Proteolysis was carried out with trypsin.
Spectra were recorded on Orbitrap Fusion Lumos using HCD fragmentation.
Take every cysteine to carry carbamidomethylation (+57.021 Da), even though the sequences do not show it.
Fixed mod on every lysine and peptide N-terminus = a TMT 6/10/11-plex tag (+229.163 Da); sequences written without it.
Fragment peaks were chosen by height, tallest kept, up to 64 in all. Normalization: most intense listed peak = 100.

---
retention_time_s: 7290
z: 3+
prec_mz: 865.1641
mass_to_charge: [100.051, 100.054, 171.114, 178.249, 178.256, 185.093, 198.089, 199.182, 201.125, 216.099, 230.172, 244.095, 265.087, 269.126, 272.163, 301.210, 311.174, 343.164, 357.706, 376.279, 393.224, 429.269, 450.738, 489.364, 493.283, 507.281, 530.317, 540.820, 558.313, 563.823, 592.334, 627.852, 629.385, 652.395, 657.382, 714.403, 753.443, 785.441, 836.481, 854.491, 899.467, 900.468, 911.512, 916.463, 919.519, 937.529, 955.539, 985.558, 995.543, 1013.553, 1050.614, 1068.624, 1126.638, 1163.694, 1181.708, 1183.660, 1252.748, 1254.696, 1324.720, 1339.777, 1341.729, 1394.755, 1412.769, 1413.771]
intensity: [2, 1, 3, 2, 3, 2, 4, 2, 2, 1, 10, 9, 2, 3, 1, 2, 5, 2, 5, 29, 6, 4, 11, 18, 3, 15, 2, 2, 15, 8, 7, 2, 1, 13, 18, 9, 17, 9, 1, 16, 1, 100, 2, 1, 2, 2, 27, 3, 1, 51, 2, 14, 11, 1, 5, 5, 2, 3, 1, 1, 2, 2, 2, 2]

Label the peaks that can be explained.
  376.279 y1 +K
  489.364 y2 +I
  652.395 y3 +M(+31.99)
  753.443 y4 +T
  854.491 y5 +T
  955.539 y6 +T
  1068.624 y7 +L
  1181.708 y8 +L
  1252.748 y9 +A
  1339.777 y10 +S
  301.210 b1 +A
  429.269 b2 +Q
  558.313 b3 +E
  657.382 b4 +V
  714.403 b5 +G
  785.441 b6 +A
  900.468 b7 +D
  1013.553 b8 +I
  1126.638 b9 +I
  1183.660 b10 +G
  1254.696 b11 +A
  1341.729 b12 +S
  1412.769 b13 +A
  836.481 y5-H2O
  937.529 y6-H2O
  1050.614 y7-H2O
  1163.694 y8-H2O
  995.543 b8-H2O
  1394.755 b13-H2O
  530.317 a3
  629.385 a4
  985.558 a8
  171.114 int. IG
  198.089 int. GAS-H2O
  216.099 int. GAS
  244.095 int. GAD
  265.087 int. TM(+31.99)
  272.163 int. SAL
  343.164 int. VGAD
  230.172 cleaved tag
  1413.771 b13 isotope

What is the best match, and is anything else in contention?
AQEVGADIIGASALLTTTM(+31.99)IK (confidence 90%)

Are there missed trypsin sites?
No, none.

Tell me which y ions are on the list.
y1, y2, y3, y4, y5, y6, y7, y8, y9 and y10.

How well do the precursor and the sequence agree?
Error +9.8 ppm vs. calculated m/z 865.1556.

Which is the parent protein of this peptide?
Corrinoid protein DSY3155 (DSY3155, Q24SP8), residues 140 to 160.